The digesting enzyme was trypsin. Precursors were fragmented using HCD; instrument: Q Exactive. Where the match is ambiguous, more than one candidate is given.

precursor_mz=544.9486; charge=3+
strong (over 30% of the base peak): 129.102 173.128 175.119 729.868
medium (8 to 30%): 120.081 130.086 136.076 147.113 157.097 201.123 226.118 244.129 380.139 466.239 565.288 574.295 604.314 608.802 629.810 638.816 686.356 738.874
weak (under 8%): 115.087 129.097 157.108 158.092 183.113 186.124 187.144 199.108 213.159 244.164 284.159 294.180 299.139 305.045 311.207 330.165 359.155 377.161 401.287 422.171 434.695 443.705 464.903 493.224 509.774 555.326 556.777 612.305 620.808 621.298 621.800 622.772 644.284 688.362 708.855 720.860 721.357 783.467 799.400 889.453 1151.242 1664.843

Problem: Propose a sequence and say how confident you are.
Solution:
1. GVSIEEVTSEDRRR [0.99]

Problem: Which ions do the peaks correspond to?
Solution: {"a2": 129.102, "b2": 157.097, "y1-H2O": 157.108, "y1-NH3": 158.092, "int. SI-CO": 173.128, "y1": 175.119, "int. SI-H2O": 183.113, "int. SI": 201.123, "b3-H2O": 226.118, "b3": 244.129, "y3 2+": 244.164, "int. SIE": 330.165, "y8 2+": 509.774, "y9-H2O 2+": 565.288, "y9 2+": 574.295, "y10-H2O 2+": 629.810, "y10 2+": 638.816, "y11-H2O 2+": 686.356, "b13-H2O 2+": 720.860, "b13-NH3 2+": 721.357, "b13 2+": 729.868, "y12 2+": 738.874}

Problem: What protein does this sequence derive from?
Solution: DNA polymerase I (polA, B6EPK8), residues 748 to 761.